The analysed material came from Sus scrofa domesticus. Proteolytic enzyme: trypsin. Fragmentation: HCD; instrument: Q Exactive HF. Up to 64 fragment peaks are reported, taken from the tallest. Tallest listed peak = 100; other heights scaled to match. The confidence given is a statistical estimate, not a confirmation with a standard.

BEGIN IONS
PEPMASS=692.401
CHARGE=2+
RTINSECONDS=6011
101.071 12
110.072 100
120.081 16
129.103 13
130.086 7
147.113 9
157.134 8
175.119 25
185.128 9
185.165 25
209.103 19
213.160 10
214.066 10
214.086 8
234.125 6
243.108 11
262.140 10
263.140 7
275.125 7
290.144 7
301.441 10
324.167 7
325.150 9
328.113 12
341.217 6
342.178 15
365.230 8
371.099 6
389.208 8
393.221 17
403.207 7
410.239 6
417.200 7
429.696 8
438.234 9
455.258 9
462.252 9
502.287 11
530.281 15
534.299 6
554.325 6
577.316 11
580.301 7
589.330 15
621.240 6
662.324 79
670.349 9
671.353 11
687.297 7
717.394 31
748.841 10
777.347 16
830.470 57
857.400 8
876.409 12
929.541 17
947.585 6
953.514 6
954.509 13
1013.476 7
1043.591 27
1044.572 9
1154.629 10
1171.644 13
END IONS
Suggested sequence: LVQNVIQTVVDR 99%
Cleavages seen: 9 of 11 | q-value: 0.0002 | Order taken from the database: L1-V2, T8-V9
Identified fragments: 101.071 imm Q, 175.119 y1, 185.165 a2, 213.160 b2, 290.144 y2, 341.217 b3, 342.178 VQN internal, 389.208 y3, 438.234 b4-NH3, 455.258 b4, 554.325 b5, 577.316 y10-H2O 2+, 589.330 y5, 717.394 y6, 830.470 y7, 929.541 y8, 1043.591 y9, 1154.629 y10-NH3, 1171.644 y10